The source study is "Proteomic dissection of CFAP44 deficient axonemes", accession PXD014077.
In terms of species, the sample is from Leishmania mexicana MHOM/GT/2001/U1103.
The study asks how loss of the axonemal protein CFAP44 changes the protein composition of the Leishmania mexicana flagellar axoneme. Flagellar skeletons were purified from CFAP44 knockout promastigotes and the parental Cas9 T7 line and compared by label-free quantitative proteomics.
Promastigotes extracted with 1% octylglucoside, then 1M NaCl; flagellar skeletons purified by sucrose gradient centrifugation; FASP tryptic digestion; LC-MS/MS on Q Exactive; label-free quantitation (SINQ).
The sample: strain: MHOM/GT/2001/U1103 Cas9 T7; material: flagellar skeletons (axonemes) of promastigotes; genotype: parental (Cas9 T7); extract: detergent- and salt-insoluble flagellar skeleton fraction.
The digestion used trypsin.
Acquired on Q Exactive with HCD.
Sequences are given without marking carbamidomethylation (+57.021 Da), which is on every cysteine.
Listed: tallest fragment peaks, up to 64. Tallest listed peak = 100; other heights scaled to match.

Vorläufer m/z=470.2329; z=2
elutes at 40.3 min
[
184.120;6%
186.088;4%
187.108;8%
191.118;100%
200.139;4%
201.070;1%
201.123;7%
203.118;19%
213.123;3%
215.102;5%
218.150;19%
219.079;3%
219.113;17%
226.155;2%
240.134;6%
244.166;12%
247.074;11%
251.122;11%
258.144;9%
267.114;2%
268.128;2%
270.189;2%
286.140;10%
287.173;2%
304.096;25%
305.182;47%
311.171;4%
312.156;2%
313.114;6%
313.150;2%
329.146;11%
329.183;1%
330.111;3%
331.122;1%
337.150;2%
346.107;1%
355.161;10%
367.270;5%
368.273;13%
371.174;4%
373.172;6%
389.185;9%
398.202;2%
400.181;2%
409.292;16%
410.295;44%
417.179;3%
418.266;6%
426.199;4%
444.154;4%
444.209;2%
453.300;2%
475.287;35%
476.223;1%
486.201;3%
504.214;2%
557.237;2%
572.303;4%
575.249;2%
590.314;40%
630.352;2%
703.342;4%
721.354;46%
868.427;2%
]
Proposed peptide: AFMDGLSAK - 0.99
Elemental formula: C41H66N10O13S | Error: -2.0 ppm | Backbone bonds with an ion: 7 of 8 | Protein's organism: Leishmania mexicana | Measured neutral mass: 938.451 Da
Ions assigned:
191.12 → a2
305.18 → y3
721.35 → y7
590.31 → y6
475.29 → y5
304.10 → int MDG
218.15 → y2
219.11 → b2
247.07 → int MD
286.14 → int DGL
258.14 → int GLS
201.12 → y2-NH3
418.27 → y4
240.13 → int GLS-H2O
373.17 → int DGLS
426.20 → y8-NH3 2+
572.30 → y6-H2O
200.14 → y2-H2O
703.34 → y7-H2O
219.08 → int MD-CO
417.18 → int MDGL
287.17 → y3-H2O
868.43 → y8
329.18 → int GLSA